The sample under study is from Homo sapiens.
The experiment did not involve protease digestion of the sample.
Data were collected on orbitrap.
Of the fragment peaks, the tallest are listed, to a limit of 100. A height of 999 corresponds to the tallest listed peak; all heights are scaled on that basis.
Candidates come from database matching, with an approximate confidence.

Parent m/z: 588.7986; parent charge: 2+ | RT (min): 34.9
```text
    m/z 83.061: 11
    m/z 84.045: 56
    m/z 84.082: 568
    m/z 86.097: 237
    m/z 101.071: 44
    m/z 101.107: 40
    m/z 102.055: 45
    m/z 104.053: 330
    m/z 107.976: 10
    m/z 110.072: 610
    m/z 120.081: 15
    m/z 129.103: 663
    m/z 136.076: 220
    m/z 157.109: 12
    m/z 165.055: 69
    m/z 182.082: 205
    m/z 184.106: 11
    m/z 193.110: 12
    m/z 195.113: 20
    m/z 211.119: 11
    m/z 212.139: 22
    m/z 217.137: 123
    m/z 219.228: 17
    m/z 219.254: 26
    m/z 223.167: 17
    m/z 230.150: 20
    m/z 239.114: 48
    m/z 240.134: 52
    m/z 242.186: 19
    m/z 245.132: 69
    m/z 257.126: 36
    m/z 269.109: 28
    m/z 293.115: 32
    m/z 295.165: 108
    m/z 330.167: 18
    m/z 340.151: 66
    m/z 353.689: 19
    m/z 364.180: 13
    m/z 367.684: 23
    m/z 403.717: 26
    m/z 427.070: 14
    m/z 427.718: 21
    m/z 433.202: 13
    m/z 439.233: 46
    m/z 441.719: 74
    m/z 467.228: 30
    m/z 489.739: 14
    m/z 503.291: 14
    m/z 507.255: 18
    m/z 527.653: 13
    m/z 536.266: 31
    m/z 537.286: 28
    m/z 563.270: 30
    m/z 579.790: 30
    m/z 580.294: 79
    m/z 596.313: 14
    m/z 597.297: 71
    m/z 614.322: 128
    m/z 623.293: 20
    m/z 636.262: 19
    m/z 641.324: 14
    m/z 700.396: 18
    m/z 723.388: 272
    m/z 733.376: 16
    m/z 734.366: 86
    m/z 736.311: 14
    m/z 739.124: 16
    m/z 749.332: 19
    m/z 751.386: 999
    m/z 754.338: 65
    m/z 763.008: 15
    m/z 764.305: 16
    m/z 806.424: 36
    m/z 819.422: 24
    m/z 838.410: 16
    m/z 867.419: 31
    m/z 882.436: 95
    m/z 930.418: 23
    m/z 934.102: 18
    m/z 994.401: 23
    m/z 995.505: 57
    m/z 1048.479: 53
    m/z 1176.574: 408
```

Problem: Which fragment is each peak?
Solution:
182.082	y1 +Y
295.165	y2 +L
563.270	y4 +HM
1048.479	y8
230.150	b2 +KT
614.322	b5 +QQQ
751.386	b6 +H
882.436	b7 +M
441.719	b7 2+
995.505	b8 +L
930.418	y7-NH3
212.139	b2-H2O
596.313	b5-H2O
597.297	b5-NH3
733.376	b6-H2O
734.366	b6-NH3
367.684	b6-NH3 2+
433.202	b7-NH3 2+
489.739	b8-NH3 2+
101.107	a1
723.388	a6
579.790	p-H2O 2+
217.137	internal-ML-CO
245.132	internal-ML
257.126	internal-QQ
269.109	internal-HM
84.045	imm Q-NH3
84.082	imm K-NH3
86.097	imm L/I
101.071	imm Q
104.053	imm M
110.072	imm H
136.076	imm Y

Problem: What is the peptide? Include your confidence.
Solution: KTQQQHMLY (confidence 0.99)

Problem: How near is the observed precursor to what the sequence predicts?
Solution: The theoretical m/z is 588.7951, which gives an error of +5.9 ppm.

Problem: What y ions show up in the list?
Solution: y1, y2, y4 and y8.

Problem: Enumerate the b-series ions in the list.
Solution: b2, b5, b6, b7 and b8.